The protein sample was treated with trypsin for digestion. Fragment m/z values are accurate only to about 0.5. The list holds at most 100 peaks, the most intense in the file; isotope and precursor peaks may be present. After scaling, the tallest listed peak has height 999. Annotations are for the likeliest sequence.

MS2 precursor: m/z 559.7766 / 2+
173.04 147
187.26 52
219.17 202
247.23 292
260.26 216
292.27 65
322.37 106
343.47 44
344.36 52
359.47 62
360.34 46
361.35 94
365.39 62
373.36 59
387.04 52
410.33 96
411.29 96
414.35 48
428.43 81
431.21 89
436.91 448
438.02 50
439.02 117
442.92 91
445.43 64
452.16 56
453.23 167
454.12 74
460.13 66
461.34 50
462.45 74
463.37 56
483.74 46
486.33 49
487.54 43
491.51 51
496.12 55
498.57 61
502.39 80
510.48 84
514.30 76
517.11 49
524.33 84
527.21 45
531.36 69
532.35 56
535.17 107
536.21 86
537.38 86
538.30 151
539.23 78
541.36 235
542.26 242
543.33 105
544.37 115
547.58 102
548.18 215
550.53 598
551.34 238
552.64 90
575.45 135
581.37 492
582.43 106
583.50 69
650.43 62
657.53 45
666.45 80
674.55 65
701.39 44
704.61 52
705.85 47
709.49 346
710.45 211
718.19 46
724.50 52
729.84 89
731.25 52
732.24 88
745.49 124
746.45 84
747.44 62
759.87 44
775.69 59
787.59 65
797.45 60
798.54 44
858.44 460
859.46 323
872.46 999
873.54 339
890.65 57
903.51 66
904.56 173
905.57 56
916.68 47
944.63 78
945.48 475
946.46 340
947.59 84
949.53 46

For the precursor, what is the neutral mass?
A neutral mass of 1117.539 Da follows from (m/z − 1.00728) × 2.

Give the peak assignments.
322.37 is y2 +FR, 453.23 is y3 +M, 524.33 is y4 +A, 581.37 is y5 +G, 709.49 is y6 +Q, 872.46 is y7 +Y, 436.91 is y7++, 510.48 is y8++ +F, 247.23 is b2 +VF, 410.33 is b3 +Y, 538.30 is b4 +Q, 666.45 is b6 +GA, 797.45 is b7 +M, 944.63 is b8 +F, 219.17 is a2, 550.53 is precursor-H2O++, 582.43 is y5 iso1, 873.54 is y7 iso1

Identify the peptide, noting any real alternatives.
VFYQGAMFR (near certain)